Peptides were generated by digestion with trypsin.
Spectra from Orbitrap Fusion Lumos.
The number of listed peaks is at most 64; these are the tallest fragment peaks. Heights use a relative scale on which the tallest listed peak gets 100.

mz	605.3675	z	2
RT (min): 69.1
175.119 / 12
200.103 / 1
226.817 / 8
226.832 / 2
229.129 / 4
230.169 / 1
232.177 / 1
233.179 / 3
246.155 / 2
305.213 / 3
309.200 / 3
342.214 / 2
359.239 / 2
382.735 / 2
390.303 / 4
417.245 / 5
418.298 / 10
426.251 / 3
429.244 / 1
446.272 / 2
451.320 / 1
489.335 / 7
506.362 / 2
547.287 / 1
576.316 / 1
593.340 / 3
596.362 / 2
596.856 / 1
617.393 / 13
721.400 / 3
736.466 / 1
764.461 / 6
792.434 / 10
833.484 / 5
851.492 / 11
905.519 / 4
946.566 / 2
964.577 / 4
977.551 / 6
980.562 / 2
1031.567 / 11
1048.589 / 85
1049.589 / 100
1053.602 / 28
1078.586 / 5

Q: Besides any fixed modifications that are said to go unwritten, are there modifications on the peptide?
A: Yep: a TMTpro tag on the N-terminus.

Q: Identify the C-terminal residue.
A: R, arginine.

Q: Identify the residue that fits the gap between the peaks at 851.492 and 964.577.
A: Peak-to-peak difference 113.085; matches leucine or isoleucine (L/I), residue mass 113.084.

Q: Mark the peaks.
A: 617.393 b3; 175.119 y1; 851.492 b5; 792.434 y7; 418.298 b1; 489.335 b2; 764.461 b4; 833.484 b5-H2O; 229.129 y2-NH3; 964.577 b6; 390.303 a1; 305.213 whole tag; 593.340 y5; 721.400 y6; 446.272 y4; 946.566 b6-H2O; 596.362 prec-H2O^2; 342.214 y3-NH3; 359.239 y3; 246.155 y2; 596.856 prec-NH3^2; 736.466 a4; 576.316 y5-NH3; 429.244 y4-NH3

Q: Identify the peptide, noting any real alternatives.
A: [TMTpro]-LAQFSLAR
Confidence: almost certain, 99%

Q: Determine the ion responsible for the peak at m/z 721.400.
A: m/z 721.400 is identified as y6, representing the last 6 residues (QFSLAR), charge 1+.

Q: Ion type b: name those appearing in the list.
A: b1, b2, b3, b4, b5 and b6.